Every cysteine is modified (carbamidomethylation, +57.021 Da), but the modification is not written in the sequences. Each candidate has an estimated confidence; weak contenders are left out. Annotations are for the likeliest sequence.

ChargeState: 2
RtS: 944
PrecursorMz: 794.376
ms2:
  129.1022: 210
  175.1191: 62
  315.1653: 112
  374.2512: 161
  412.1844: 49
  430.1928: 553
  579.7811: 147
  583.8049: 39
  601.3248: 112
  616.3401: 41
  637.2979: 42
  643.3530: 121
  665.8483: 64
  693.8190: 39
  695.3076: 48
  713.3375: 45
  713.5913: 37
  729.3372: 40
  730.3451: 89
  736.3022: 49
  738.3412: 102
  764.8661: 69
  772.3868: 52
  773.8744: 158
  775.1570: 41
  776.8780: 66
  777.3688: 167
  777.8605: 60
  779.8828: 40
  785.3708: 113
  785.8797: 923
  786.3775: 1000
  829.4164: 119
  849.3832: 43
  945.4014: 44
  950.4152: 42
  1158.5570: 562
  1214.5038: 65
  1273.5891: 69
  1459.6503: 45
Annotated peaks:
y1 175.1191
b3 315.1653
y3 374.2512
b4-H2O 412.1844
b4 430.1928
y11^2 579.7811
y12^2 637.2979
y6 643.3530
y7 772.3868
precursor-H2O^2 785.3708
y8 829.4164
b9 945.4014
y11 1158.5570
b12 1214.5038
y12 1273.5891
y14 1459.6503
Rank 1: KADDPTMGEGPDKAR
Est. probability: 99%
Could also be: nothing close
PTMs: none; Formula: C64H106N20O25S; Protein: Syntaxin-binding protein 1 (STXBP1, P61764); Position in protein: 213-227; Measured neutral mass: 1586.737 Da

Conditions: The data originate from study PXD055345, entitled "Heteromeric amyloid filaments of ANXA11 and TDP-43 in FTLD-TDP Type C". The sample analysed here came from Homo sapiens. Conditions of this sample: material: prefrontal cortex, sarkosyl-insoluble filament extract; clinical group: FTLD-TDP type C; extract: sarkosyl-insoluble, chymotrypsin digest; fraction: 1. The digesting enzyme was chymotrypsin. Acquisition: HCD on Q Exactive Plus.